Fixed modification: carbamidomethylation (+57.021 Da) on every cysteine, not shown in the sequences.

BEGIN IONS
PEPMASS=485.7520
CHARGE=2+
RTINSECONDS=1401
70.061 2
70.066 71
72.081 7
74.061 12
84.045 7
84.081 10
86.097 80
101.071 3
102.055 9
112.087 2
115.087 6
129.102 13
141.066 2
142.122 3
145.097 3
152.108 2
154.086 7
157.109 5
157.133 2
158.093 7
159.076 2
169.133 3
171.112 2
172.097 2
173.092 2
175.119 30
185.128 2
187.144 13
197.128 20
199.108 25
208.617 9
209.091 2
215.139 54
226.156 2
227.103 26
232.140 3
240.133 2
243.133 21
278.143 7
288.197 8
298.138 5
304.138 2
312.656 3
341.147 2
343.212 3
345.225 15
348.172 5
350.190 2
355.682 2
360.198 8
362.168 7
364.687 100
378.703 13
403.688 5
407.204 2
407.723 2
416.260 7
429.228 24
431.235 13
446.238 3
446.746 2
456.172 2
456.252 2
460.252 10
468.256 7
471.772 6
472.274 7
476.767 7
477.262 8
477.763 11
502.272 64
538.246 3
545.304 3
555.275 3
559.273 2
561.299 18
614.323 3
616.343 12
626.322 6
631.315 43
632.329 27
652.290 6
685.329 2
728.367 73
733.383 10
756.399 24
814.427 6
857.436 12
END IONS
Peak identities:
- 70.066: imm P
- 84.045: imm E-H2O
- 86.097: imm L/I
- 101.071: imm Q
- 102.055: imm E
- 112.087: imm R-NH3
- 157.109: y1-H2O
- 158.093: y1-NH3
- 175.119: y1
- 199.108: EP-CO internal
- 209.091: EP-H2O internal
- 215.139: a2
- 227.103: EP internal
- 232.140: y2
- 243.133: b2
- 298.138: PEA internal
- 355.682: y7-H2O++
- 360.198: y3
- 364.687: y7++
- 431.235: y4
- 502.272: y5
- 631.315: y6
- 728.367: y7
Proposed sequence: LEPEAAQGR (near certain, 99%)
Modified residues: none | Monoisotopic mass: 969.4880 Da | Matched intensity: 60% | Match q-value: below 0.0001 | From protein: Phosphoesterase, RecJ-like protein (RAM_32450, A0A9R0P279) | Position in protein: 220-228 | Protein's organism: Amycolatopsis mediterranei | Observed mass: 969.489 Da

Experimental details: This one is from Amycolatopsis mediterranei S699. Sample details: material: cells. Enzyme used for proteolysis: trypsin. Note that the instrument was Q Exactive.